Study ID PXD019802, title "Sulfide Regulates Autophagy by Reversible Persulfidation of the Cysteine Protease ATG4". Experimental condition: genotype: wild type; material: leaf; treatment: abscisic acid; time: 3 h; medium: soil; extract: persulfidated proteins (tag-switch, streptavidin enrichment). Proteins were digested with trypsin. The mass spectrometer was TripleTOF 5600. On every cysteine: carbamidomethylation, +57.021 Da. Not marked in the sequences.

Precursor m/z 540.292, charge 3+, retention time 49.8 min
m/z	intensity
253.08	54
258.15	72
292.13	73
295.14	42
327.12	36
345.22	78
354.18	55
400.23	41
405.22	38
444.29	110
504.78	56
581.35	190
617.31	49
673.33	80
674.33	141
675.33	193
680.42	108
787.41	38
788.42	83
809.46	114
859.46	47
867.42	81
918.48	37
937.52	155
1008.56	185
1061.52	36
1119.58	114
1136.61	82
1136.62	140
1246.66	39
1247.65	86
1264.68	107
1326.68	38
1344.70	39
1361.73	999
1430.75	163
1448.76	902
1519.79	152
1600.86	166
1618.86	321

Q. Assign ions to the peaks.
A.
| m/z | ion |
|---|---|
| 345.22 | y3 |
| 444.29 | y4 |
| 581.35 | y5 |
| 680.42 | y6 |
| 809.46 | y7 |
| 937.52 | y8 |
| 1008.56 | y9 |
| 504.78 | y9^2 |
| 1136.61 | y10 |
| 1264.68 | y11 |
| 1361.73 | y12 |
| 1448.76 | y13 |
| 1519.79 | y14 |
| 258.15 | b3 |
| 1119.58 | y10-17 |
| 1246.66 | y11-18 |
| 1247.65 | y11-17 |
| 1344.70 | y12-17 |
| 1430.75 | y13-18 |
| 1618.86 | parent |
| 354.18 | int. PQQ |

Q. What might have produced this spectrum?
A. VASPQQAQEVHVAVR
Match probability: 0.99

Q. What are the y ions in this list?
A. y3, y4, y5, y6, y7, y8, y9, y10, y11, y12, y13 and y14.